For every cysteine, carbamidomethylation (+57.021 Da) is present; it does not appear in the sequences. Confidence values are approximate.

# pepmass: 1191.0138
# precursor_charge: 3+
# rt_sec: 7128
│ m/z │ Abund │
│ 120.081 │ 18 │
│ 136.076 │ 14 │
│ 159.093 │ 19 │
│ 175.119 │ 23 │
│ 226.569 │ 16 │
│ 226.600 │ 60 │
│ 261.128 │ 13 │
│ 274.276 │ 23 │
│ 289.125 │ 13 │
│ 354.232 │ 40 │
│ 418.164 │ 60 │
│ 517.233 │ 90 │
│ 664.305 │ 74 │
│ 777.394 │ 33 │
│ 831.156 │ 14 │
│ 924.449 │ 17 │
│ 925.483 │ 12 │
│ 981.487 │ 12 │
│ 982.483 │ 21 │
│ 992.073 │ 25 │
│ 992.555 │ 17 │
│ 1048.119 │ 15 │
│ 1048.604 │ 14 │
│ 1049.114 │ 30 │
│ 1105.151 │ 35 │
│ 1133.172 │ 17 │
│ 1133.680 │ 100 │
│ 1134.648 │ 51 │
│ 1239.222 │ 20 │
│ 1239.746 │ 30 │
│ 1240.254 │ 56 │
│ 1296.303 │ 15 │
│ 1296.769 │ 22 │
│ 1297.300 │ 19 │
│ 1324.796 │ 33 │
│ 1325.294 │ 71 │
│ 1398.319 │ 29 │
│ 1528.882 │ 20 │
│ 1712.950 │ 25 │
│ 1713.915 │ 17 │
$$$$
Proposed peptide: (fo)-M(ox)IEVFLFGIVLGLIPITLAGLFVTAYLQYRR
Confidence: 0.40
Lower-ranked matches: none in contention
Neutral mass: 3570.020 Da
Identified fragments:
120.081,immonium F
136.076,immonium Y
175.119,y1
261.128,a2
289.125,b2
418.164,b3
517.233,b4
664.305,b5
777.394,b6
924.449,b7
981.487,b8
1048.119,y18^2
1133.172,y20^2
1239.222,y22^2

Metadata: Species of origin: Arabidopsis thaliana. Digested with trypsin. Run on Orbitrap Exploris 240, fragmented with HCD.